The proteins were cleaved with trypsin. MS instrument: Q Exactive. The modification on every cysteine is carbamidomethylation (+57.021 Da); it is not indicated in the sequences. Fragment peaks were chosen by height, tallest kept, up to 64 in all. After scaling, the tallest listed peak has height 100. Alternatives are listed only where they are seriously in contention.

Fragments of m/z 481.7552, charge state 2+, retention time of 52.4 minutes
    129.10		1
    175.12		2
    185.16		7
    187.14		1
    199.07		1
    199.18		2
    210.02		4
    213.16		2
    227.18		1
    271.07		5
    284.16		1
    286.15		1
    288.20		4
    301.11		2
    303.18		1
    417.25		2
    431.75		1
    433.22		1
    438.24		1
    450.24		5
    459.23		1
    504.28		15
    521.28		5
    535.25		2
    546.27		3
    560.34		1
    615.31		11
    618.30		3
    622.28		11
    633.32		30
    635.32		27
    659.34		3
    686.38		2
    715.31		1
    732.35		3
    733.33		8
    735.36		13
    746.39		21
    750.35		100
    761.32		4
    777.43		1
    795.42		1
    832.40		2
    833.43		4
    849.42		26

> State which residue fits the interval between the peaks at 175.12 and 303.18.
Observed 128.06, residue mass 128.06, matched to glutamine (Q).

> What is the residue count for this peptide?
A total of 8 residues.

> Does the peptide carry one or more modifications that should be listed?
No, there is none to report.

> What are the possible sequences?
  LVDNAFQR - near certain

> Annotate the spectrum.
750.35 y(6)
635.32 y(5)
849.42 y(7)
733.33 y(6)-NH3
185.16 a(2)
521.28 y(4)
450.24 y(3)
618.30 y(5)-NH3
732.35 y(6)-H2O
175.12 y(1)
832.40 y(7)-NH3
301.11 internal-DNA
213.16 b(2)
286.15 y(2)-NH3
303.18 y(2)
433.22 y(3)-NH3

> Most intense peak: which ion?
The ion at m/z 750.35 is y(6), corresponding to the last 6 residues (DNAFQR), charge 1+.

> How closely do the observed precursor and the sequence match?
The computed m/z is 481.7563; the error is therefore -2.4 ppm.

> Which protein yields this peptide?
Keratocan (KERA, O60938), residues 178 to 185.

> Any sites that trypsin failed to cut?
There are none.